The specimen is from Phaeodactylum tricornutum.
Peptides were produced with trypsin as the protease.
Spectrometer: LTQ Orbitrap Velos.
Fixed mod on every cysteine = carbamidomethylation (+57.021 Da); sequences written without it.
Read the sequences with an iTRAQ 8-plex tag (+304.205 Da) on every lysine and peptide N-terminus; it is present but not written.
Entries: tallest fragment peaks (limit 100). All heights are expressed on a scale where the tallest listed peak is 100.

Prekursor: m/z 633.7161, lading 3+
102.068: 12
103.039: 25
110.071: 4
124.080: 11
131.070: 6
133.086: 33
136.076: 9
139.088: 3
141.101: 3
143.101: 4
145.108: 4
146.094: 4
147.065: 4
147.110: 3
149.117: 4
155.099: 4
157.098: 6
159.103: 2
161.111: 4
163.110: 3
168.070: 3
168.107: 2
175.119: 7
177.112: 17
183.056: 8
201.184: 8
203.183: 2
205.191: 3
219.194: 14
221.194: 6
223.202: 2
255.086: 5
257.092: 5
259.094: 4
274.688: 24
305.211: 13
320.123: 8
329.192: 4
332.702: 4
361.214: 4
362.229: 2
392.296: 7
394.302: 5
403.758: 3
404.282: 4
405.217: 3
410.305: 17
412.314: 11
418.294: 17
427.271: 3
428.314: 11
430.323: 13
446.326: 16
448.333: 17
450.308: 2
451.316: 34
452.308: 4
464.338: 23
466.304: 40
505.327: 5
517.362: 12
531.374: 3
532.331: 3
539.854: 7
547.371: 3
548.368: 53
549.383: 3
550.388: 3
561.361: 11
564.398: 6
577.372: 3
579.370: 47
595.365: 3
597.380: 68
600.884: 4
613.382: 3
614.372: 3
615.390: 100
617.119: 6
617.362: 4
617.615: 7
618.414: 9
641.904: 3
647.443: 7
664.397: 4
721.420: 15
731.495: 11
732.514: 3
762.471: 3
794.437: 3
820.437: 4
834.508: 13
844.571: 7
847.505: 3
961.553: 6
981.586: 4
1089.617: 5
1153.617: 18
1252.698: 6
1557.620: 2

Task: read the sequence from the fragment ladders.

The neutral mass is 1898.126 Da for the 3+ precursor at m/z 633.7161.

We read the y series from the C-terminus, starting from water plus a proton (19.018):
y1 451.316: +432.298 = K(+304.21)
y2 548.368: +97.052 = P
y3 647.443: +99.075 = V
From the final y ion to the full peptide (MH+): 1251.69 = a gap of unknown composition

b-ion series, N-terminus onward, starting at 1.007 (a proton):
b1 418.294: +417.287 = L/I with the terminal +304.21
b2 517.362: +99.068 = V
b3 664.397: +147.035 = M(+15.99)
b4 721.420: +57.023 = G
b5 834.508: +113.088 = L/I
b? 1153.617: +319.109 = a gap of unknown composition
b? 1252.698: +99.081 = V
Between the last b ion and the whole peptide (MH+ - H2O): 628.43 = a gap of unknown composition

Sequence with mass gaps: LVM[+15.9949]GL{319.109}VVPK. L stands for leucine or isoleucine, which have the same mass.

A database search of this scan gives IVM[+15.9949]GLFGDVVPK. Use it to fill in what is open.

Gap 319.109 -> FGD (319.117)
Calculated mass 1898.116 Da; observed 1898.126 Da.

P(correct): 0.99
Explained peaks:
274.688  y2++
305.211  whole tag
320.123  int. FGD
418.294  b1
451.316  y1
517.362  b2
548.368  y2
647.443  y3
664.397  b3
721.420  b4
834.508  b5
1089.617  b8-CH4SO
1153.617  b8
1252.698  b9